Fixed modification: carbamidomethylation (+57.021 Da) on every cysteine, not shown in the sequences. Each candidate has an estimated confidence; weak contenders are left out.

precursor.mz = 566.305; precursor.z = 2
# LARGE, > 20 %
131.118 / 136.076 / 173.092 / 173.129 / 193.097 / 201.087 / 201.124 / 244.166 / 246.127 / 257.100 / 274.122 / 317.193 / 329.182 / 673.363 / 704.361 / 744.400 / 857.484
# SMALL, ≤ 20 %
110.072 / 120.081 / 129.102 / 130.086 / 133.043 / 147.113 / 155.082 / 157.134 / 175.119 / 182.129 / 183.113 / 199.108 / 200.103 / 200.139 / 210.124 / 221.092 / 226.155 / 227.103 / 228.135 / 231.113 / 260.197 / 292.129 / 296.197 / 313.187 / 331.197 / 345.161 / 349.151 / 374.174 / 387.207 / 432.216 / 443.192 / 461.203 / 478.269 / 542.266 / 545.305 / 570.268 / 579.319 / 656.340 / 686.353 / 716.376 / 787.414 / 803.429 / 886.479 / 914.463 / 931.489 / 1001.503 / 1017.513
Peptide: SIQVPEFSPK - high
Mods: none
Formula: C52H82N12O16
Explained intensity: 37%
Protein: E1 ubiquitin-activating enzyme (LOC118269427, A0A2H1X2R9)
Location: 781-790
Organism: Spodoptera frugiperda
Measured neutral mass: 1130.595 Da
Cleavage: one end was not made by the enzyme
Fragment ions: imm(F) (120.081) | y1-H2O (129.102) | y1-NH3 (130.086) | y1 (147.113) | a2 (173.129) | b2-H2O (183.113) | b2 (201.124) | y2-H2O (226.155) | y2 (244.166) | y3-H2O (313.187) | b3 (329.182) | y3 (331.197) | internal PEF (374.174) | internal PEFS (461.203) | y4 (478.269) | y6-H2O (686.353) | y6 (704.361) | y7 (803.429) | y8-NH3 (914.463) | y8 (931.489)

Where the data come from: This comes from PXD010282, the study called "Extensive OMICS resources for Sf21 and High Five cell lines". Species listed for the study: Spodoptera frugiperda and Trichoplusia ni. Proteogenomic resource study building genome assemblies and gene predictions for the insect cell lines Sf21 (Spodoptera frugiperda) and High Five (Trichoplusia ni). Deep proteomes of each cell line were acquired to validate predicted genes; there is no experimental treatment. Recorded for this sample: strain: Sf21; material: cells; extract: tryptic peptides, high pH reversed-phase prefractionated; method: MaxQuant Andromeda peak list, HCD FTMS. Cleaved with trypsin. Note that fragments of known charge are reported as if singly charged.